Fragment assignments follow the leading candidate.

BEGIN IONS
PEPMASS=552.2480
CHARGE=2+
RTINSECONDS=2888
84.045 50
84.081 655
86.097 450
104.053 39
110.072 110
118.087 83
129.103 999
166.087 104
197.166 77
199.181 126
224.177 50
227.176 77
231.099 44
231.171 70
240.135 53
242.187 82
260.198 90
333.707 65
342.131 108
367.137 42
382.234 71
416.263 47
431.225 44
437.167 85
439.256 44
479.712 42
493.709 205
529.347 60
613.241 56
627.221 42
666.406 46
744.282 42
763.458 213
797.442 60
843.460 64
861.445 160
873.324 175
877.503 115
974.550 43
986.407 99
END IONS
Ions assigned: y1 118.087, y2 231.171, b5 613.241, b6 744.282, b7 873.324, b7^2 437.167, b8 986.407, b8^2 493.709, int(DNH) 367.137, immonium E-H2O 84.045, immonium L/I 86.097, immonium M 104.053, immonium H 110.072
Peptide call: VM[Oxidation]DNHMELV
Certainty: 0.80
Other candidates: VMDNHM[Oxidation]ELV, probability 0.15
Localization is not certain.
Taxon: Homo sapiens | Precursor neutral mass: 1102.481 Da

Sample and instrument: The sample analysed here came from Homo sapiens. Sample conditions: run type: fraction series; strain: SK-N-MC expressing HLA-A*02:01; material: cells; health: Ewing sarcoma; treatment: interferon gamma; dose: 100 IU/mL; time: 24 h; extract: HLA class I peptides (bb7.2 immunoprecipitation); fraction: 9. No digest: the peptides were measured without adding a protease. For these measurements the instrument was Orbitrap Fusion and fragmentation was done by HCD.